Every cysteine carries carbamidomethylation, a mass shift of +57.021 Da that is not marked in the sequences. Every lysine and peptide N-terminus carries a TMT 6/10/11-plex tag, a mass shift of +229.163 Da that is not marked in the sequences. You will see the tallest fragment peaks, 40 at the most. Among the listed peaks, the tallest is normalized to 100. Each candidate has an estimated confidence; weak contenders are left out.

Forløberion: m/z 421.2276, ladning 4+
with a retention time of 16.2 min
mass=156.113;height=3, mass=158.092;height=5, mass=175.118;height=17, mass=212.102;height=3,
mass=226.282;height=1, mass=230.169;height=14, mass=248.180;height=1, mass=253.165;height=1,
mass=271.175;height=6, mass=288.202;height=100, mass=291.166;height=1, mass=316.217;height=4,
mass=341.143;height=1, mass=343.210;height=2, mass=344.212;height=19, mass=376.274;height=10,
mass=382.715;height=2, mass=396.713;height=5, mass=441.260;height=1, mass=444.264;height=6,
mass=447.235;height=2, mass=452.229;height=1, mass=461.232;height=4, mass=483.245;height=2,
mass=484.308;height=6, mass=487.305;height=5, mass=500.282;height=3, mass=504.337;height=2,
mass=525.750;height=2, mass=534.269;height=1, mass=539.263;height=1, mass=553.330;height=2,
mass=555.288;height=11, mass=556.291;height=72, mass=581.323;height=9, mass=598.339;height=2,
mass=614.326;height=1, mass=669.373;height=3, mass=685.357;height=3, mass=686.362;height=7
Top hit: VDHPNEEQQK
ID confidence: probable
Modifications: only the fixed ones | Backbone bonds with an ion: 7 of 9 | Organism: Homo sapiens | Residues the ladder does not order: V1-D2, P4-N5
Fragment ions:
- 230.169: whole tag
- 291.166: b3(2+)
- 376.274: y1
- 396.713: b5(2+)
- 444.264: b2
- 452.229: b6-18(2+)
- 461.232: b6(2+)
- 487.305: y2-17
- 504.337: y2
- 525.750: b7(2+)
- 553.330: a3
- 581.323: b3

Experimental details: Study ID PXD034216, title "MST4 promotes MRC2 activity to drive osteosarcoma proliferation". The sample derives from Homo sapiens. Conditions of this sample: strain: SaOS-2; material: osteosarcoma cells; tmt mix: MST4 overexpression and empty vector control, three replicates each. Digest: trypsin. Acquired on Orbitrap Fusion with HCD.